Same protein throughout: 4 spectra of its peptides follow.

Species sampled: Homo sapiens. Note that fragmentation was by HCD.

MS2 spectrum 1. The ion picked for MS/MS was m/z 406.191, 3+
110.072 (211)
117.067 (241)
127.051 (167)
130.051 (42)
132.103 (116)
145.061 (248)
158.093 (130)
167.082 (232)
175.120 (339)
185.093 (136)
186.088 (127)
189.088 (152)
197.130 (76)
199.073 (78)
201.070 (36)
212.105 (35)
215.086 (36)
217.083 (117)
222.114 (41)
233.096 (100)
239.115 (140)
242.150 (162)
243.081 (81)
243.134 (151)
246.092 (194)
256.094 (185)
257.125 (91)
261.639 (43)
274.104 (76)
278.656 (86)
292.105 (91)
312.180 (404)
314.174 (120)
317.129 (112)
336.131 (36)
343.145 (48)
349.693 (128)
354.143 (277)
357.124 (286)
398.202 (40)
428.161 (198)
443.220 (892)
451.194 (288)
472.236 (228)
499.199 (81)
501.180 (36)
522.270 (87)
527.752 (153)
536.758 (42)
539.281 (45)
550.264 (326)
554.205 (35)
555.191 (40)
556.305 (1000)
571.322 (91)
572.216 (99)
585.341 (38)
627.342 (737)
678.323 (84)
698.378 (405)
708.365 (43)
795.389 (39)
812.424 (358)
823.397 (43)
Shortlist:
- GSEMNAALMHR (very strong)
Matched peaks: [(175.120, "y1"), (312.180, "y2"), (443.220, "y3"), (222.114, "y3++"), (556.305, "y4"), (278.656, "y4++"), (627.342, "y5"), (314.174, "y5++"), (698.378, "y6"), (349.693, "y6++"), (812.424, "y7"), (472.236, "y8++"), (536.758, "y9++"), (145.061, "b2"), (274.104, "b3"), (158.093, "y1-NH3"), (539.281, "y4-NH3"), (795.389, "y7-NH3"), (398.202, "y7-NH3++"), (527.752, "y9-H2O++"), (127.051, "b2-H2O"), (256.094, "b3-H2O"), (501.180, "b5-H2O"), (572.216, "b6-H2O"), (117.067, "a2"), (186.088, "int. NA"), (189.088, "int. SE-CO"), (199.073, "int. SE-H2O"), (217.083, "int. SE"), (246.092, "int. MN"), (257.125, "int. NAA"), (317.129, "int. MNA"), (110.072, "imm H")]

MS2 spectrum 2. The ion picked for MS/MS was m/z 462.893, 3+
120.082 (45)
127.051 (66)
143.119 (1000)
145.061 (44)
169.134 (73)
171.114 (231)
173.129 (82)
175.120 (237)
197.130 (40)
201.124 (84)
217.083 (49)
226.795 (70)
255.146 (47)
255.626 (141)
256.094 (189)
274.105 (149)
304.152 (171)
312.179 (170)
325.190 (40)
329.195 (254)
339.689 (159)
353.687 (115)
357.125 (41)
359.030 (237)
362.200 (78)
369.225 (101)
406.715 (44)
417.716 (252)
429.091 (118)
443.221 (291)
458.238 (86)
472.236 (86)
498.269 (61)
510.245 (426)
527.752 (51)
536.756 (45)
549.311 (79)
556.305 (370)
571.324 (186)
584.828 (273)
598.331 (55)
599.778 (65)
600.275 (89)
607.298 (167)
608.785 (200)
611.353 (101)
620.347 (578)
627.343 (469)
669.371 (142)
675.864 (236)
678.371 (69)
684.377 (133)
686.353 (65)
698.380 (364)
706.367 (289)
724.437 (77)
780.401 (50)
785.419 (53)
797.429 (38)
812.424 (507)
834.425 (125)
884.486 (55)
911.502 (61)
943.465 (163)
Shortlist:
- GLGSEMNAALMHR (very strong)
Matched peaks: [(175.120, "y1"), (312.179, "y2"), (443.221, "y3"), (556.305, "y4"), (627.343, "y5"), (698.380, "y6"), (812.424, "y7"), (406.715, "y7++"), (943.465, "y8"), (472.236, "y8++"), (536.756, "y9++"), (608.785, "y11++"), (171.114, "b2"), (527.752, "y9-H2O++"), (599.778, "y11-H2O++"), (600.275, "y11-NH3++"), (143.119, "a2"), (127.051, "int. GS-H2O"), (145.061, "int. GS"), (217.083, "int. SE"), (256.094, "int. GSE-H2O"), (274.105, "int. GSE")]

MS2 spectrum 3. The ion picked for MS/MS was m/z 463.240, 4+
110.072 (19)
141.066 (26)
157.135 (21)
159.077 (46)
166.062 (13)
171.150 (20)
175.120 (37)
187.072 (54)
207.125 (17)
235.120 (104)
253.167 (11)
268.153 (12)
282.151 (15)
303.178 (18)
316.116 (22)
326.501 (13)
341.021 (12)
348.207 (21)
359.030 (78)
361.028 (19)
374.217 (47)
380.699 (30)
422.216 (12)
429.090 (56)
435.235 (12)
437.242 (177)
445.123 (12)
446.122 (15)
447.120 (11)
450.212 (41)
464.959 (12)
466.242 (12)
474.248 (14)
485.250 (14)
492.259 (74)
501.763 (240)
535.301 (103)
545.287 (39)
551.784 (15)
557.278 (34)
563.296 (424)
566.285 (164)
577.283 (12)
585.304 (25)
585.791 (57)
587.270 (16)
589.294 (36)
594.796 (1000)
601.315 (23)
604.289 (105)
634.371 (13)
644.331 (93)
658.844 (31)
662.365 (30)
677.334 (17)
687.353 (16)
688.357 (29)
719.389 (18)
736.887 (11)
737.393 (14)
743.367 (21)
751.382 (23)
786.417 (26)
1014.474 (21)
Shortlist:
- PHLSGAVGEEIRPSMNR (very strong)
Matched peaks: [(175.120, "y1"), (604.289, "y5"), (380.699, "y6++"), (437.242, "y7++"), (501.763, "y8++"), (566.285, "y9++"), (594.796, "y10++"), (644.331, "y11++"), (235.120, "b2"), (348.207, "b3"), (435.235, "b4"), (492.259, "b5"), (563.296, "b6"), (282.151, "b6++"), (662.365, "b7"), (719.389, "b8"), (743.367, "y6-NH3"), (557.278, "y9-H2O++"), (585.791, "y10-H2O++"), (474.248, "b5-H2O"), (545.287, "b6-H2O"), (207.125, "a2"), (535.301, "a6"), (634.371, "a7"), (159.077, "int. GE-CO"), (187.072, "int. GE"), (316.116, "int. GEE"), (110.072, "imm H")]

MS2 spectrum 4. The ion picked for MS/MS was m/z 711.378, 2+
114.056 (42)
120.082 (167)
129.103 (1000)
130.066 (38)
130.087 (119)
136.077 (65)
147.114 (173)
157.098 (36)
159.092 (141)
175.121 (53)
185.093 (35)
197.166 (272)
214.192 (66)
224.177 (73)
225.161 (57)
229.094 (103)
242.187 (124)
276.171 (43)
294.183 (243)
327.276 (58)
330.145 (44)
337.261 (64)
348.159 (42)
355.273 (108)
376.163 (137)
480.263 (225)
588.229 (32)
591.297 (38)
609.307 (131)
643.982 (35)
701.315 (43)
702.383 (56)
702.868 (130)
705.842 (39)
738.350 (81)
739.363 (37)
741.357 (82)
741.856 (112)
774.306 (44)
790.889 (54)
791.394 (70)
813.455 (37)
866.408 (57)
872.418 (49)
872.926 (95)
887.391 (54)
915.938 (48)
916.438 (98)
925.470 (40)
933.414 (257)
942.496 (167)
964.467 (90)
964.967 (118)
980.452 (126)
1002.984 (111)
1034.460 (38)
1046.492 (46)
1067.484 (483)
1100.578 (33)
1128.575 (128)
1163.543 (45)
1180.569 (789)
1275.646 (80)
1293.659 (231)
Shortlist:
- KILSNQEEWFK (very strong)
Matched peaks: [(147.114, "y1"), (294.183, "y2"), (480.263, "y3"), (609.307, "y4"), (738.350, "y5"), (866.408, "y6"), (980.452, "y7"), (1067.484, "y8"), (1180.569, "y9"), (1293.659, "y10"), (242.187, "b2"), (355.273, "b3"), (813.455, "b7"), (942.496, "b8"), (1128.575, "b9"), (1275.646, "b10"), (129.103, "y1-H2O"), (130.087, "y1-NH3"), (276.171, "y2-H2O"), (591.297, "y4-H2O"), (1163.543, "y9-NH3"), (224.177, "b2-H2O"), (225.161, "b2-NH3"), (337.261, "b3-H2O"), (925.470, "b8-NH3"), (214.192, "a2"), (327.276, "a3"), (1100.578, "a9"), (702.868, "precursor-NH3++"), (330.145, "int. SNQ"), (120.082, "imm F"), (159.092, "imm W")]

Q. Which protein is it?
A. GRB2-related adapter protein 2 (GRAP2, O75791).

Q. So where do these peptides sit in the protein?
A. KILSNQEEWFK (26-36), PHLSGAVGEEIRPSMNR (168-184), GLGSEMNAALMHR (247-259), GSEMNAALMHR (249-259).

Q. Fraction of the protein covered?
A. Out of 330 residues, 41; that is 12%.